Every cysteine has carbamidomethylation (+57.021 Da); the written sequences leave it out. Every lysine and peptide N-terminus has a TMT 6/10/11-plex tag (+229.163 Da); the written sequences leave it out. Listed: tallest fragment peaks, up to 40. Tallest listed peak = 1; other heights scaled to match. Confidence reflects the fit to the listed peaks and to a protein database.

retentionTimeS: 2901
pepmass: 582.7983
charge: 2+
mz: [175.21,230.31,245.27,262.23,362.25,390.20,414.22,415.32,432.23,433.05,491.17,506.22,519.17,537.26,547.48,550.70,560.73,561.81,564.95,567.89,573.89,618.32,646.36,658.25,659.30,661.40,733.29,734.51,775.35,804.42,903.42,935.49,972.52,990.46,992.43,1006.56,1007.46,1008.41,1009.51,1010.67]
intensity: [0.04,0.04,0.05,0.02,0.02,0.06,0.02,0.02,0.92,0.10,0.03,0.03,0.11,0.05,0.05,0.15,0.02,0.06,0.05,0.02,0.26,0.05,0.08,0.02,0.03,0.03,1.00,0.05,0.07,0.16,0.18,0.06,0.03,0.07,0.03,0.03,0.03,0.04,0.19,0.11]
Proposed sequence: CEVDAVSR
Confidence in the match: secure
Lower-ranked matches: none in contention
PTMs: only the fixed ones | Elemental formula: C44[13C]4H82N13[15N]O17S | Intensity explained: 74% | Backbone bonds with an ion: 7 of 7 | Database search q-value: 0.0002 | From protein: Eukaryotic translation initiation factor 3 subunit D (PAPYR_12532, A0ABQ8U1R2) | Species: Paratrimastix pyriformis
Fragment assignments: 175.21: y1, 262.23: y2, 362.25: a1, 390.20: b1, 414.22: y4-H2O, 415.32: y4-NH3, 432.23: y4, 433.05: y4 13C, 491.17: a2, 519.17: b2, 573.89: precursor-H2O²⁺, 618.32: b3, 646.36: y6, 733.29: b4, 775.35: y7, 804.42: b5, 903.42: b6, 972.52: b7-H2O, 990.46: b7

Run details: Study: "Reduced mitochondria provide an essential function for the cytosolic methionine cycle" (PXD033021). Source organism: Paratrimastix pyriformis. Sample details: material: cells; tmt channels: differential centrifugation subcellular fractions (LOPIT). The proteins had been digested by trypsin. Spectra from Orbitrap Fusion, fragmentation method CID. Fragment masses are of low resolution, good to about 0.5 m/z.